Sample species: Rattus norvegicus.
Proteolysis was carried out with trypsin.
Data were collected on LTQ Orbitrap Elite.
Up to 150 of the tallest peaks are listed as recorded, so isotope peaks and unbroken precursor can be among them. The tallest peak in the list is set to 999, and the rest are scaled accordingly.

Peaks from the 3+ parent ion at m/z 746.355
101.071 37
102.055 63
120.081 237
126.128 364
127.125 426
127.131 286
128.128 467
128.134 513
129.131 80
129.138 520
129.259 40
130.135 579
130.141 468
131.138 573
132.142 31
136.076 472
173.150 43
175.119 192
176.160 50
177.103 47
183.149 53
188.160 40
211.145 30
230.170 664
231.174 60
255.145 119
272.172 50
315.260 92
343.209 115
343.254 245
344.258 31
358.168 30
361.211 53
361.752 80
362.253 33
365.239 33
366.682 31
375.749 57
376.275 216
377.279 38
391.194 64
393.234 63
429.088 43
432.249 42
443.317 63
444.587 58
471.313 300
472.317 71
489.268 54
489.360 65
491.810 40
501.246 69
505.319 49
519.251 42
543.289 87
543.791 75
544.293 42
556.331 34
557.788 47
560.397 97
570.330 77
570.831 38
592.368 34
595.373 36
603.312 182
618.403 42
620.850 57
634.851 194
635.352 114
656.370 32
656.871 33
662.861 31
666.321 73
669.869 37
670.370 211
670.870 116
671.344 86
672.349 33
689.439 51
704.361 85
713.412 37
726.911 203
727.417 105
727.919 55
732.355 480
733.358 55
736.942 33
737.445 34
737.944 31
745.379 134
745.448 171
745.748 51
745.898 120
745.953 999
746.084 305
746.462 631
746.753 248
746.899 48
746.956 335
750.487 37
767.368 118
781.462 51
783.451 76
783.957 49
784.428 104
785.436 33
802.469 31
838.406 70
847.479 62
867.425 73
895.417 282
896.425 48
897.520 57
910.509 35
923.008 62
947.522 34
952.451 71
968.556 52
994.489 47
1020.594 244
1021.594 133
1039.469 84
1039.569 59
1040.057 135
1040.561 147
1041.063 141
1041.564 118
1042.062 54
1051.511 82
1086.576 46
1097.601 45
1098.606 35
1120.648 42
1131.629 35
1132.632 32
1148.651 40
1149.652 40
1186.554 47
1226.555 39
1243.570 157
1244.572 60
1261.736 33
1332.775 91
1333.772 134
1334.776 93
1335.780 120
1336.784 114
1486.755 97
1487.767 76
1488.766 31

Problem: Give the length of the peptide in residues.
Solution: 18 residues.

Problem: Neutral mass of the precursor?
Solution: First m/z − 1.00728, then × 3: 2236.043 Da.

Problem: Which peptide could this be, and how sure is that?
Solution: [+229.1629]-MAGNEYVGFSNATFQSER
How sure: 99%

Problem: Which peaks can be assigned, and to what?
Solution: 175.12 = y1 | 391.19 = y3 | 519.25 = y4 | 666.32 = y5 | 767.37 = y6 | 838.41 = y7 | 952.45 = y8 | 1186.55 = y10 | 1243.57 = y11 | 361.21 = b1 | 432.25 = b2 | 489.27 = b3 | 603.31 = b4 | 732.36 = b5 | 895.42 = b6 | 994.49 = b7 | 1051.51 = b8 | 501.25 = y4-H2O | 1226.56 = y11-NH3 | 704.36 = a5 | 867.43 = a6 | 101.07 = immonium Q | 102.06 = immonium E | 120.08 = immonium F | 136.08 = immonium Y | 230.17 = tag ion | 126.13 = reporter | 127.13 = reporter | 127.13 = reporter | 128.13 = reporter | 128.13 = reporter | 129.13 = reporter | 129.14 = reporter | 130.14 = reporter | 130.14 = reporter | 131.14 = reporter | 132.14 = reporter 13C | 231.17 = tag ion 13C | 733.36 = b5 13C | 896.43 = b6 13C | 1244.57 = y11 13C